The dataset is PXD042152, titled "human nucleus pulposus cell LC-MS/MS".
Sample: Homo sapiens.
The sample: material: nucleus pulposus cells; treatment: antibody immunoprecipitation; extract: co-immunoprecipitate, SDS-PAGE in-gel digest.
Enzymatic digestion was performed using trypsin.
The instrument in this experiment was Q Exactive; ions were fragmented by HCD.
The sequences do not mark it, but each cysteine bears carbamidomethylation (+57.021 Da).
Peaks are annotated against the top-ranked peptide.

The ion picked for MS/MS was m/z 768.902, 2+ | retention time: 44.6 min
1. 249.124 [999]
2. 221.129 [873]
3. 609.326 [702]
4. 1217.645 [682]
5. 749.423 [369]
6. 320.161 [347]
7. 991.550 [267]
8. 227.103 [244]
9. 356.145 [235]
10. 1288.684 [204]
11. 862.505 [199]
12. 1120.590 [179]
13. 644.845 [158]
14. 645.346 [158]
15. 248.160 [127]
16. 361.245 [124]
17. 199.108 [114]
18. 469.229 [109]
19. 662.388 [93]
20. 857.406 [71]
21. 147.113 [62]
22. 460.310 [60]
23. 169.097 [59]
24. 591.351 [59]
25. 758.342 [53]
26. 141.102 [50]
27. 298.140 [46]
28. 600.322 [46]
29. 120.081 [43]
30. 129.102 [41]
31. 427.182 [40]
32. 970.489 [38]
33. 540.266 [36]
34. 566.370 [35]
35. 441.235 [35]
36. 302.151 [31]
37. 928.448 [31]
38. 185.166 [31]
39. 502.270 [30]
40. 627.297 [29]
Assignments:
- 147.11: y1
- 248.16: y2
- 361.25: y3
- 460.31: y4
- 591.35: y5
- 662.39: y6
- 749.42: y7
- 862.51: y8
- 991.55: y9
- 1120.59: y10
- 1217.65: y11
- 609.33: y11^2
- 1288.68: y12
- 644.85: y12^2
- 249.12: b2
- 320.16: b3
- 129.10: y1-H2O
- 600.32: y11-H2O^2
- 302.15: b3-H2O
- 857.41: b8-H2O
- 928.45: b9-H2O
- 221.13: a2
- 141.10: int AP-CO
- 169.10: int AP
- 199.11: int PE-CO
- 227.10: int PE
- 298.14: int APE
- 356.15: int PEE
- 427.18: int APEE
- 469.23: int PEEI
- 627.30: int PEEISA
- 120.08: imm(F)
- 645.35: y12^2 13C
Best hit: TFAPEEISAMVLTK
Confidence: firm, 99%
Calculated monoisotopic mass: 1535.7905 Da
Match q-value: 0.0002
Protein's organism: Homo sapiens
Observed mass: 1535.789 Da
Residues the ladder does not order: T1-F2